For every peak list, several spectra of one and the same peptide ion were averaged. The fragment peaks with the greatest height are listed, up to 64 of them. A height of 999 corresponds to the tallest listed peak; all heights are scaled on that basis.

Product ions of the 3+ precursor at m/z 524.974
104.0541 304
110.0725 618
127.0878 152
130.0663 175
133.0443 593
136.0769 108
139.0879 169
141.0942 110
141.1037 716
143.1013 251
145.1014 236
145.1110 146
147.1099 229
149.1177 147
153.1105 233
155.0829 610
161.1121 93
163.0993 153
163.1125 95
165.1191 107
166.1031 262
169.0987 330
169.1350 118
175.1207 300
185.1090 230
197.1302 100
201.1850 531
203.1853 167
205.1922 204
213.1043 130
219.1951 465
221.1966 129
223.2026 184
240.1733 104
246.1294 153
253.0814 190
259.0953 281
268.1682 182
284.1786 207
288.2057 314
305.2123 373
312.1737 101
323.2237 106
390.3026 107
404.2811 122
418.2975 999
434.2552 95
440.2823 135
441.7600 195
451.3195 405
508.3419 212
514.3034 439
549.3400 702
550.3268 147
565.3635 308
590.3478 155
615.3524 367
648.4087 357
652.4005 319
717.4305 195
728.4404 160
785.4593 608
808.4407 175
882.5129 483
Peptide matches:
1. (+304.21)-IMVC(+57.02)LSGGK(+304.21): 0.99
Mods: an iTRAQ 8-plex tag on the N-terminus, carbamidomethylation on C4 and an iTRAQ 8-plex tag on K9
Molecular formula: C54[13C]14H121N17[15N]2O18S2
Calculated mass: 1571.8989 Da
Bond coverage: 8 of 8
Protein: tRNA-cytidine(32) 2-sulfurtransferase (ttcA, P76055)
Location: 42-50
Species: Escherichia coli
Peaks accounted for: {"y1 +K(+304.21)": 451.3195, "y2 +G": 508.3419, "y3 +G": 565.3635, "y4 +S": 652.4005, "b1 +(+304.21)-I": 418.2975, "b2 +M": 549.3400, "b3 +V": 648.4087, "b4 +C(+57.02)": 808.4407, "a1": 390.3026, "imm(M)": 104.0541, "imm(C(cam))": 133.0443, "cleaved tag": 305.2123}

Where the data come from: Taxon: Escherichia coli. The experiment used HCD for fragmentation.